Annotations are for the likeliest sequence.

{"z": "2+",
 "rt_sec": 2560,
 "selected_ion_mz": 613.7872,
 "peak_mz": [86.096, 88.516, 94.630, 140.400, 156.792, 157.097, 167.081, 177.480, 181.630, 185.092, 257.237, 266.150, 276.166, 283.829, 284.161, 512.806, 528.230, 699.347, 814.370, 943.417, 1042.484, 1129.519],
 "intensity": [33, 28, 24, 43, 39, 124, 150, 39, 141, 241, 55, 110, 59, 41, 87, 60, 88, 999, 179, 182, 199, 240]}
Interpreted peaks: 699.35 y5 | 185.09 b2 | 1129.52 y9 | 1042.48 y8 | 943.42 y7 | 814.37 y6 | 167.08 b2-H2O | 157.10 a2 | 266.15 b3-H2O | 528.23 b5 | 284.16 b3 | 276.17 y2
Assignment: PSVEDPYYTR
Match confidence: confident
Next best: none
Formula: C55H79N13O19
Mass error: -1.4 ppm
Explained intensity: 84%
Backbone bonds with an ion: 6 of 9
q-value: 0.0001

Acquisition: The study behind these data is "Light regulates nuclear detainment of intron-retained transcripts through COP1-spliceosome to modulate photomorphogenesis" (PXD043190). Organism: Arabidopsis thaliana. Proteolysis: trypsin. MS2 spectra: HCD, acquired on Orbitrap Fusion.